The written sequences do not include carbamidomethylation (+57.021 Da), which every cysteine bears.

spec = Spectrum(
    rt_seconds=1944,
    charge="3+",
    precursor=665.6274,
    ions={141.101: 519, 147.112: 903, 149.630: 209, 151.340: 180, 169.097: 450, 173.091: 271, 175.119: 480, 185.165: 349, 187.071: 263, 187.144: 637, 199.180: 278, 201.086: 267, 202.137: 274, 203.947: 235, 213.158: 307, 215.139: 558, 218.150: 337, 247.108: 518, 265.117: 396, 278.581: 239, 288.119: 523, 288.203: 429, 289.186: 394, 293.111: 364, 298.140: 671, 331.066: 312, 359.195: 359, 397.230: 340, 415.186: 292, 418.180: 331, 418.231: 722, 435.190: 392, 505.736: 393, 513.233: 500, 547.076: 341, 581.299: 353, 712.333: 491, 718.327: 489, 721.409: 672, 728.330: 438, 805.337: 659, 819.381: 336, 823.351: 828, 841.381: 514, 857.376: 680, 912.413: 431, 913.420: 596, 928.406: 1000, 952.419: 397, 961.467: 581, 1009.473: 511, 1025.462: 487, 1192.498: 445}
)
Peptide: EYDKTGEFPAEM[Oxidation]YEAAK
Probability correct: 99%
Not ruled out: none close
Mods: oxidation on M12 | Explained intensity: 44% | Backbone bonds with an ion: 11 of 16 | Residues the ladder does not order: E1-Y2, D3-E7
Explained peaks:
mz,ion
147.112,y1 +K
218.150,y2 +A
289.186,y3 +A
418.231,y4 +E
581.299,y5 +Y
728.330,y6 +M[Oxidation]
857.376,y7 +E
928.406,y8 +A
1025.462,y9 +P
513.233,y9++
293.111,b2 +EY
823.351,b7
961.467,y9-CH4SO
805.337,b7-H2O
952.419,b8-H2O
265.117,a2
288.119,int(TGE)
298.140,int(PAE)
435.190,int(TGEF)

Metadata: Organisms in this study: Anaerostipes caccae and Pseudoramibacter alactolyticus. Sample conditions: material: cells; time: mid-exponential phase. The enzyme used for digestion was trypsin. Recorded with HCD fragmentation (instrument: Q Exactive).